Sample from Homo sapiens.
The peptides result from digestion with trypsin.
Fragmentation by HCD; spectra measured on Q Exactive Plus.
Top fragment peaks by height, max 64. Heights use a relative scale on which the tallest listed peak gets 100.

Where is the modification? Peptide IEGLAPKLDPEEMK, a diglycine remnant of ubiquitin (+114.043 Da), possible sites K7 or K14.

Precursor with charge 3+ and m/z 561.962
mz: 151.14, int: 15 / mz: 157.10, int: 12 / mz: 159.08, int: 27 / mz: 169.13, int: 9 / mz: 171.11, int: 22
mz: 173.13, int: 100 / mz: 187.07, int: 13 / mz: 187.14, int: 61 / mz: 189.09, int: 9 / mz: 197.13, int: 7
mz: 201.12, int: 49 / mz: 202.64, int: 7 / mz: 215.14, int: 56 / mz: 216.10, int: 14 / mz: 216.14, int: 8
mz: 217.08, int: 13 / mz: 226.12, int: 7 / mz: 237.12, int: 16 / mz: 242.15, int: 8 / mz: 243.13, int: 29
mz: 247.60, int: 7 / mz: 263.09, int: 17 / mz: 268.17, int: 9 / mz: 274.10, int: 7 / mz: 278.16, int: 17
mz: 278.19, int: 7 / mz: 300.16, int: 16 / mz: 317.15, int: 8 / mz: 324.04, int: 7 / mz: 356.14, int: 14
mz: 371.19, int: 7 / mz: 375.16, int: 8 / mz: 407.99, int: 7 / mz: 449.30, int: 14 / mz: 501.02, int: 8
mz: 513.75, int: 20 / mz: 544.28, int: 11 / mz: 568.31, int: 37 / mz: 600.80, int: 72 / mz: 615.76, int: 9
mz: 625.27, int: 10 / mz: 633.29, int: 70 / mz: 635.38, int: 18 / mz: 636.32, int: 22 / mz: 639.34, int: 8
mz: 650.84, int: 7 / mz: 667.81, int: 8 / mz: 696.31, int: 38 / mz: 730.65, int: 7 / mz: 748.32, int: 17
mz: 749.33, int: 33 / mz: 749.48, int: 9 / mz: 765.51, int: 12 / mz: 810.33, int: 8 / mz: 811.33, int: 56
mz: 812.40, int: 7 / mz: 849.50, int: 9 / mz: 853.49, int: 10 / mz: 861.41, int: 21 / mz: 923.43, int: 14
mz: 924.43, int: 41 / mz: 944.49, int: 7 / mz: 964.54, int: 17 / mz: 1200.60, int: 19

Placement on K7 fits y2 at 278.16, y5 at 633.29 and y7 at 861.41; placement on K14 does not. Site = K7; peptide = IEGLAPK(+114.04)LDPEEMK.

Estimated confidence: 99%
Fragment ions:
- 278.16: y2 +MK
- 633.29: y5 +PEE
- 317.15: y5++
- 748.32: y6 +D
- 861.41: y7 +L
- 1200.60: y9 +PK(+114.04)
- 600.80: y9++
- 636.32: y10++ +A
- 243.13: b2 +IE
- 300.16: b3 +G
- 639.34: b11++
- 215.14: a2
- 242.15: internal GLA
- 371.19: internal EGLA
- 568.31: internal PK(+114.04)LD
- 216.14: a2 M+1